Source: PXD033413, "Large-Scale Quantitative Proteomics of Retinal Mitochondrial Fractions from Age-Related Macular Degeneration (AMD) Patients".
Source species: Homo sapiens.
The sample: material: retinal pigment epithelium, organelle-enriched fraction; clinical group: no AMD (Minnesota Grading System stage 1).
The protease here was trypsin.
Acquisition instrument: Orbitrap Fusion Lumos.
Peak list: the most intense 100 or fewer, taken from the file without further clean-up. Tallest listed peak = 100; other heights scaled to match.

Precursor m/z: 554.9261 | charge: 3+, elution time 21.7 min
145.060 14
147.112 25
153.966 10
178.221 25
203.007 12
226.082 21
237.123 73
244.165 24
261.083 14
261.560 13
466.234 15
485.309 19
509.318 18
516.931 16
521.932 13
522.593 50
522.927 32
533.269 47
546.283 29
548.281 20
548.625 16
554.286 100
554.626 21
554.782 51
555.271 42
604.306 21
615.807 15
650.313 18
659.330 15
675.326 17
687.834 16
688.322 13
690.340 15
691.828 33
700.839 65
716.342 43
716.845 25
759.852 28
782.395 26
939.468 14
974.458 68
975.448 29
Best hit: GSSGGSGAKPSDAASEAAR [high]
PTMs: none; Chemical formula: C64H107N23O29; Theoretical neutral mass: 1661.7605 Da; Intensity explained: 26%; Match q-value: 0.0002; Source protein: Eukaryotic translation initiation factor 4 gamma 1 (EIF4G1, Q04637); Protein positions: 1096-1114; Species: Homo sapiens; Precursor neutral mass: 1661.756 Da; Order not shown by the fragments: G1-S2, G7-K9, P10-A13, S15-R19
Fragment ions: 974.46 y10, 533.27 y5, 716.34 y16^2, 759.85 y17^2, 716.85 y16^2 M+1, 604.31 y6, 650.31 y14-H2O^2, 687.83 y15^2, 615.81 y13^2, 659.33 y14^2, 145.06 b2